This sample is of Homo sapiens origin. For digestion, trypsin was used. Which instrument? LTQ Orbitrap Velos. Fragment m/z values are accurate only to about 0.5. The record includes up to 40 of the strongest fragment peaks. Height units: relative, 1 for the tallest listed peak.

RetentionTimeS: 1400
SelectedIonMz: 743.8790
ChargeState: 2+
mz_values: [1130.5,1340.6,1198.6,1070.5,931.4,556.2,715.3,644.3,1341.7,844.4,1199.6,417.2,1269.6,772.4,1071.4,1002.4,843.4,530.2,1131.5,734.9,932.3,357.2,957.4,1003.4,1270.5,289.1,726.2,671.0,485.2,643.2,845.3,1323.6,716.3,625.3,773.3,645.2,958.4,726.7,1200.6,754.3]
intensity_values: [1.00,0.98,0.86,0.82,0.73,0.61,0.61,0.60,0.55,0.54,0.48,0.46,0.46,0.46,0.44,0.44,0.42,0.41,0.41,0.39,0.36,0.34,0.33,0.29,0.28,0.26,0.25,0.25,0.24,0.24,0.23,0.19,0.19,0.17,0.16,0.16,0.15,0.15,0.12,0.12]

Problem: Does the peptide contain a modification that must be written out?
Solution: No modifications to list.

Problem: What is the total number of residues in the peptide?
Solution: Peptide length = 15 residues.

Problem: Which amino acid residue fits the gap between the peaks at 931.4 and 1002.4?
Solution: The residue mass of alanine (A) is 71.0, which matches the gap of 71.0.

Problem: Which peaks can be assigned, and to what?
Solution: 1130.5 = y11, 1340.6 = b14, 1198.6 = b12, 1070.5 = b11, 931.4 = y9, 556.2 = b6, 715.3 = y7, 644.3 = y6, 1341.7 = b14 13C, 844.4 = y8, 1199.6 = b12 13C, 417.2 = y4, 1269.6 = b13, 772.4 = b8, 1071.4 = b11 13C, 1002.4 = y10, 843.4 = b9, 530.2 = y5, 1131.5 = y11 13C, 734.9 = parent-H2O++, 932.3 = y9 13C, 357.2 = b4, 957.4 = b10, 1003.4 = y10 13C, 1270.5 = b13 13C, 289.1 = y3, 485.2 = b5, 643.2 = b7, 845.3 = y8 13C, 1323.6 = b14-NH3, 716.3 = y7 13C, 625.3 = b7-H2O, 773.3 = b8 13C, 645.2 = y6 13C, 958.4 = b10 13C, 754.3 = b8-H2O

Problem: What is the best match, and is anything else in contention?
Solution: GSLVQASEANLQAAQ
ID confidence: 99%

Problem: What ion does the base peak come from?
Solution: The signal at m/z 1130.5 is annotated y11: the last 11 residues (QASEANLQAAQ), charge 1+.